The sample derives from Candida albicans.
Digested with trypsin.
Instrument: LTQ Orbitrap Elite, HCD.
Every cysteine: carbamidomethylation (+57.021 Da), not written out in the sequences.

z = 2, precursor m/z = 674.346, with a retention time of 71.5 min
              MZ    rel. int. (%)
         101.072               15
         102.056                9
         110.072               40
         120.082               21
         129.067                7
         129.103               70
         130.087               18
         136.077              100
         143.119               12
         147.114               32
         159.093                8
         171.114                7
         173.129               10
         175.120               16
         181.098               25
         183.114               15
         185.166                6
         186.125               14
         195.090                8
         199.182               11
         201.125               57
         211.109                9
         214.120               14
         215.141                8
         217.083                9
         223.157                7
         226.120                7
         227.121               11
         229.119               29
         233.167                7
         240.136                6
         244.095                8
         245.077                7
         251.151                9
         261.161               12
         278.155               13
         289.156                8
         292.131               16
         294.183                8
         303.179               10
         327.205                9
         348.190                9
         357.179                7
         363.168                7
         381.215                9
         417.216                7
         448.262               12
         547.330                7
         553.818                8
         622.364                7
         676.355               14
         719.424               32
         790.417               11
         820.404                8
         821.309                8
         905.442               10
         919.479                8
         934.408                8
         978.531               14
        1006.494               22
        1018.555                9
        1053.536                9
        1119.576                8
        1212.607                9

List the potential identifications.
1. EVITDNEVGIMK, 0.99

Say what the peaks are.
a1 (102.056), y1-H2O (129.103), y1-NH3 (130.087), y1 (147.114), a2 (201.125), b2-H2O (211.109), b2 (229.119), y2 (278.155), y4 (448.262), y5 (547.330), y7 (790.417), y8 (905.442), y9 (1006.494), y10 (1119.576)

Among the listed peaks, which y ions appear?
y1, y2, y4, y5, y7, y8, y9 and y10.

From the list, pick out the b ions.
b2.

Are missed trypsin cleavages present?
No missed cleavages.

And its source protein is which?
Uncharacterized protein (TCB3, A0A1D8PCX0), residues 537 to 548.